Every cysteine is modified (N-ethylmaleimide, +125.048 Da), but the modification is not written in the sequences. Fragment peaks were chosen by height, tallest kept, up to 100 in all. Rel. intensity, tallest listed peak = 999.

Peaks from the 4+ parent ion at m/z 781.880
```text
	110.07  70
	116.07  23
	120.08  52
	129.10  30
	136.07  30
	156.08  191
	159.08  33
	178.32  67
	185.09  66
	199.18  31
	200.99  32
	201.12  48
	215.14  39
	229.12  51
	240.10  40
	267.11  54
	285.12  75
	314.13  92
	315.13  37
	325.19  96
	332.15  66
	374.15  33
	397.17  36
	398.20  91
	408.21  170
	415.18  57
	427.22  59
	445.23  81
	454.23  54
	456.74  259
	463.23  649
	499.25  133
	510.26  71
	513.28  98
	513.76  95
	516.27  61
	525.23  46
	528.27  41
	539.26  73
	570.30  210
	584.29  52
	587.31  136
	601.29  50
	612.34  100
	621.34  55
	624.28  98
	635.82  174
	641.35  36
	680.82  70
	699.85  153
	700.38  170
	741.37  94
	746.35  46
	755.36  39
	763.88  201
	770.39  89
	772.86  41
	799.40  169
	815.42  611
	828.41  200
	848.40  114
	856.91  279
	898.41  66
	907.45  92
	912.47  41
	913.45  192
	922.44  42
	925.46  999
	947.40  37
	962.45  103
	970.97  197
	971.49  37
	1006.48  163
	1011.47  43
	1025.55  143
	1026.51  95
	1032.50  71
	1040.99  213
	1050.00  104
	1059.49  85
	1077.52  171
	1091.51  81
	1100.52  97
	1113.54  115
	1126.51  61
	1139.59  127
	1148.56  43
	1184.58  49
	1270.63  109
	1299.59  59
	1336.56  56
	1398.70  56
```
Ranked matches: {"GHHIAALDPLNMQQADLDASTPSELTIEH": 0.98}
Calculated monoisotopic mass: 3123.4931 Da
Matched intensity: 84%
Cleavages seen: 26 of 28
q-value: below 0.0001
Observed mass: 3123.491 Da
Stretches of unproven order: G1-H3
Annotated peaks:
  156.08 y1
  285.12 y2
  398.20 y3
  499.25 y4
  612.34 y5
  741.37 y6
  828.41 y7
  925.46 y8
  463.23 y8++
  1026.51 y9
  513.76 y9++
  1113.54 y10
  1184.58 y11
  1299.59 y12
  332.15 b3
  445.23 b4
  516.27 b5
  587.31 b6
  700.38 b7
  815.42 b8
  408.21 b8++
  912.47 b9
  456.74 b9++
  1025.55 b10
  513.28 b10++
  1139.59 b11
  570.30 b11++
  1270.63 b12
  635.82 b12++
  1398.70 b13
  699.85 b13++
  763.88 b14++
  799.40 b15++
  856.91 b16++
  913.45 b17++
  970.97 b18++
  1006.48 b19++
  1050.00 b20++
  1100.52 b21++
  267.11 y2-H2O
  907.45 y8-H2O
  454.23 y8-H2O++
  314.13 b3-H2O
  427.22 b4-H2O
  755.36 b14-NH3++
  848.40 b16-NH3++
  962.45 b18-NH3++
  1040.99 b20-H2O++
  1091.51 b21-H2O++
  159.08 internal AS
  185.09 internal PS
  201.12 internal LD-CO
  215.14 internal LT
  229.12 internal LD
  315.13 internal QAD
  325.19 internal PLN
  374.15 internal NMQ
  415.18 internal ADLD
  528.27 internal PSELT
  584.29 internal PLNMQ
  641.35 internal PSELTI
  110.07 imm H

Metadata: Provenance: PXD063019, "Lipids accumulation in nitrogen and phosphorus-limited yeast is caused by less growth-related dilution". Organisms in this study: Yarrowia lipolytica and Rhodotorula toruloides. Sample conditions: strain: IFO0880; material: cells; method: label-free data-dependent acquisition, Orbitrap Fusion Lumos. Peptides were produced with trypsin as the protease. Peptides were fragmented with HCD.